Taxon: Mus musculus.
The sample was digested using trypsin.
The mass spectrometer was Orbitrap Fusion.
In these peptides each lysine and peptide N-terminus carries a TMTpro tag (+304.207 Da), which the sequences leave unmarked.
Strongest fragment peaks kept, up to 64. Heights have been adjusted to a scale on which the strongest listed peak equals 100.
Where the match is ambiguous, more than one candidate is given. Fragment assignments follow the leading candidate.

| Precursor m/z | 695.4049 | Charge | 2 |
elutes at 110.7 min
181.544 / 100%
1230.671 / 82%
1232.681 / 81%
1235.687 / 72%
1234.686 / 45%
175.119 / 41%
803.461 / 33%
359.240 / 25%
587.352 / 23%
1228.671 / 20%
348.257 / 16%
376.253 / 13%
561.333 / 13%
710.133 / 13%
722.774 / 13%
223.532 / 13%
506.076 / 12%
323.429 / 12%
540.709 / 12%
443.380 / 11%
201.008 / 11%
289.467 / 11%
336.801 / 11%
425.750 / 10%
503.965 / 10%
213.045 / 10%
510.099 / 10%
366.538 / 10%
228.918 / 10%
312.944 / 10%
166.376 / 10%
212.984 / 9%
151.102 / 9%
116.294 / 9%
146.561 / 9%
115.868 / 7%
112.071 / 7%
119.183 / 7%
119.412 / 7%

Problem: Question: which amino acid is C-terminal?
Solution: Arginine (R)

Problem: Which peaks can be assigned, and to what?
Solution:
* 175.119 = y1 +R
* 359.240 = y3 +LA
* 587.352 = y5 +VE
* 376.253 = b1 +A
* 561.333 = b3 +QG
* 803.461 = b5 +LE
* 348.257 = a1

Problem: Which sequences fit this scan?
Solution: AQGLEVELAR [almost certain, 99%]

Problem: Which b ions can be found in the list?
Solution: b1, b3 and b5.

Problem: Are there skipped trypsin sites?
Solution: None.

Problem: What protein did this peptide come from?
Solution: Rootletin (Crocc, Q8CJ40), residues 1413 to 1422.